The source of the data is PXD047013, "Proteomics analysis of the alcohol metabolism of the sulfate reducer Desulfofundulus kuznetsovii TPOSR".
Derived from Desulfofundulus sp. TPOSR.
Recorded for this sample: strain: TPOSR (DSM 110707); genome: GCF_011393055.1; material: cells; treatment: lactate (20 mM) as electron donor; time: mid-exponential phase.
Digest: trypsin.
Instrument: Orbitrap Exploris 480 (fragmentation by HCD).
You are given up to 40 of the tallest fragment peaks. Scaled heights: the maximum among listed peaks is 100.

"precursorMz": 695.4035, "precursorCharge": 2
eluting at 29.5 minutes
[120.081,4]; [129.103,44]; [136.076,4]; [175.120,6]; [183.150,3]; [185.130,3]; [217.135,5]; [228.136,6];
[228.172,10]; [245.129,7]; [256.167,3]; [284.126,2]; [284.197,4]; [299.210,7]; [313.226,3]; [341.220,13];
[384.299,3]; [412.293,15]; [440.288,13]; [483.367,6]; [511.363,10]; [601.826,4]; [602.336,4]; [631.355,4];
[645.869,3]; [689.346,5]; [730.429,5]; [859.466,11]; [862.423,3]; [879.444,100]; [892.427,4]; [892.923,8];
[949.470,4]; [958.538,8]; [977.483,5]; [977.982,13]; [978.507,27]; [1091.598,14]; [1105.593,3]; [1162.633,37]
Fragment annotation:
136.076: Y immonium
175.120: y1+
185.130: internal AL
228.172: b2+
284.197: internal ALV
299.210: b3+
313.226: internal KAL
384.299: a4+
412.293: b4+
483.367: a5+
511.363: b5+
645.869: y11++
862.423: y7-NH3+
879.444: y7+
978.507: y8+
1091.598: y9+
1162.633: y10+
Possible sequences:
1) VKALVPLAEMYR (almost certain)
Modified residues: none; Molecular formula: C64H108N16O16S; Theoretical neutral mass: 1388.7850 Da; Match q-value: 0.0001; Order not shown by the fragments: P6-Y11